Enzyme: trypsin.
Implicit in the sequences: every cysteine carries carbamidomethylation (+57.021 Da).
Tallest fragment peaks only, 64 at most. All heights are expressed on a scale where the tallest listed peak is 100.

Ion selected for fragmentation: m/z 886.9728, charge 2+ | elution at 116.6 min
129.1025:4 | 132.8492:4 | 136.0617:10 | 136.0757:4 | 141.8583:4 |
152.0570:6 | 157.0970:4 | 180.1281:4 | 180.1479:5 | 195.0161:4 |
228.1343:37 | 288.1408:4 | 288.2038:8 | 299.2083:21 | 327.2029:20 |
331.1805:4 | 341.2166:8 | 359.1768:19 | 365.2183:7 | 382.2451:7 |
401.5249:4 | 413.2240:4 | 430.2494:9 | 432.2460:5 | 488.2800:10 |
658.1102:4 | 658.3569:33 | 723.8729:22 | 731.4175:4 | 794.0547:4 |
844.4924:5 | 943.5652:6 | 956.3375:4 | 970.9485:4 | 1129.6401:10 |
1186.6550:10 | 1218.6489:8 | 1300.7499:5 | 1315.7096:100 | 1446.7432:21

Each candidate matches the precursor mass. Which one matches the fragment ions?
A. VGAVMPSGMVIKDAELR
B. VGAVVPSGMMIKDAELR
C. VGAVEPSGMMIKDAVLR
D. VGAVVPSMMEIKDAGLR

VGAVMPSGMVIKDAELR, choice A. Ion types: b and y; matched: 13 for A, 9 for B, 6 for C and 6 for D.

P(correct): 99%
Assigned peaks: a2 (129.1025) | b2 (157.0970) | b3 (228.1343) | y2 (288.2038) | a4 (299.2083) | b4 (327.2029) | internal GAVM (359.1768) | y4 (488.2800) | y12 2+ (658.3569) | y13 2+ (723.8729) | y6 (731.4175) | y7 (844.4924) | y8 (943.5652) | y11 (1218.6489) | y12 (1315.7096) | y13 (1446.7432)